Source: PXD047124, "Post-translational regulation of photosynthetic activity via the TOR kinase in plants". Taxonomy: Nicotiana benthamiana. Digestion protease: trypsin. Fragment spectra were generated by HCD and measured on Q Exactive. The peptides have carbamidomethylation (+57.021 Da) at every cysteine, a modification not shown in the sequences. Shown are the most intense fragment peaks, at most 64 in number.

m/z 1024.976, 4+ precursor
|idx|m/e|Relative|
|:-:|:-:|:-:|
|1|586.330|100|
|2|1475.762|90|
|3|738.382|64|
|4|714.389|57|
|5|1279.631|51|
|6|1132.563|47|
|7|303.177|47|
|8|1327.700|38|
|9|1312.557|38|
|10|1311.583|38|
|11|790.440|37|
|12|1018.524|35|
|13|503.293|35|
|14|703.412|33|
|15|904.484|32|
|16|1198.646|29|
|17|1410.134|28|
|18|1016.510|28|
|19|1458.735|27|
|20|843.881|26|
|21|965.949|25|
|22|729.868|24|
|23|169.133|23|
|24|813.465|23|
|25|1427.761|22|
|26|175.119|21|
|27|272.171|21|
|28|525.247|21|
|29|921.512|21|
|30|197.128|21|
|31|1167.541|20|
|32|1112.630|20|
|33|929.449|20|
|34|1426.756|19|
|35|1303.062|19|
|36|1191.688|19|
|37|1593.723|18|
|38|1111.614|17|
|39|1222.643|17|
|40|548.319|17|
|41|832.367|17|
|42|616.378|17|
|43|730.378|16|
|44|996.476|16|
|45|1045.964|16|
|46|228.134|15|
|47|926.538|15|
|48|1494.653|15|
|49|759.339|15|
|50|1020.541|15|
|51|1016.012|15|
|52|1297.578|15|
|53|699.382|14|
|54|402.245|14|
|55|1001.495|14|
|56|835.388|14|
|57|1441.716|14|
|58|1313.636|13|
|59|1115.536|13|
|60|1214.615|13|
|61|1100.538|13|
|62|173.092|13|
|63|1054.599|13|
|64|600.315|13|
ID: [Acetyl]-MDPYKYRPSSAFNSPFCTTNSGAPVFNNNSSLTVGAR (fairly high)
Modified residues: acetylation on the N-terminus; Formula: C178H266N50O58S2; Measured neutral mass: 4095.875 Da; Order not fixed by the main ion series: M1-S14, P15-F16, T18-A23, P24-V25, G35-A36
Fragment ions: y1 175.12 | y3 303.18 | y4 402.25 | y5 503.29 | y6 616.38 | y7 703.41 | y8 790.44 | y9 904.48 | y10 1018.52 | y11 1132.56 | y12 1279.63 | y14 1475.76 | y14(2+) 738.38 | b14(2+) 843.88 | b16(2+) 965.95 | b17(2+) 1045.96 | b23(2+) 1311.58 | y10-NH3 1001.50 | y11-NH3 1115.54 | y14-NH3 1458.74 | y14-NH3(2+) 729.87 | b23-NH3(2+) 1303.06 | int(PV-CO) 169.13 | int(PV) 197.13 | int(VGA) 228.13